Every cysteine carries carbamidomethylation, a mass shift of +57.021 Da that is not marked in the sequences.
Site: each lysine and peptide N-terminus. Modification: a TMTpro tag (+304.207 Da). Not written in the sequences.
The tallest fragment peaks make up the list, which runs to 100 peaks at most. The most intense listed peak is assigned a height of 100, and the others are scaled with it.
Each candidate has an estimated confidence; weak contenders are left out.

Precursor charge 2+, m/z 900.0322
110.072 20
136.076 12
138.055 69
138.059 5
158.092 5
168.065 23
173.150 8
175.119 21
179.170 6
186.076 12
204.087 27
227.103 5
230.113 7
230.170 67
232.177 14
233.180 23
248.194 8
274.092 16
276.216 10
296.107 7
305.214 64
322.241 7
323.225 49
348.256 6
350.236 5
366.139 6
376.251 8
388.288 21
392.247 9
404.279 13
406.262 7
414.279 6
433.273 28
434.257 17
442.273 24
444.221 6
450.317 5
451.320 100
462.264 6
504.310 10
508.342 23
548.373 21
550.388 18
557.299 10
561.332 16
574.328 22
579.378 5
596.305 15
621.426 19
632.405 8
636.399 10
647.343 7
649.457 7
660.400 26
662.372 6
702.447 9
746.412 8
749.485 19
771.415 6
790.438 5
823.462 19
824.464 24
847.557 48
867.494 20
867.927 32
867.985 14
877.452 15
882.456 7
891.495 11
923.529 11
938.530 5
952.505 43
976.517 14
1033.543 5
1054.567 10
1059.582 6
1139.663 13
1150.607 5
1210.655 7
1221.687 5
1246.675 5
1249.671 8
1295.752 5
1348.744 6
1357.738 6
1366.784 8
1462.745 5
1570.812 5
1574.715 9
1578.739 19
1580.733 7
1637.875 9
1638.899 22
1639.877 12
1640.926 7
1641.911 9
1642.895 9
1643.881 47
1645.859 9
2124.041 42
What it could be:
- QAGVYEPTVVK 99%
Mods: only the fixed ones
Elemental formula: C70[13C]14H137N15[15N]4O23
Calculated monoisotopic mass: 1798.0486 Da
Mass error: +0.7 ppm
Cleavages seen: 9 of 10
Order not shown by the fragments: P7-T8
Fragment assignments:
y1	451.320
y2	550.388
y3	649.457
y5	847.557
y7	1139.663
y9	1295.752
y10	1366.784
b1	433.273
b2	504.310
b3	561.332
b4	660.400
b5	823.462
b6	952.505
b8	1150.607
b9	1249.671
b10	1348.744
a4	632.405
a9	1221.687
imm(Y)	136.076
intact tag	305.214

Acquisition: The sample originates from Python bivittatus. Experimental condition: material: heart ventricle tissue; mixed: pooled feeding timepoints (TMT multiplex). Proteolysis was carried out with trypsin. Instrument: Q Exactive HF-X. Fragments with a clear isotope pattern were recalculated as singly charged ions.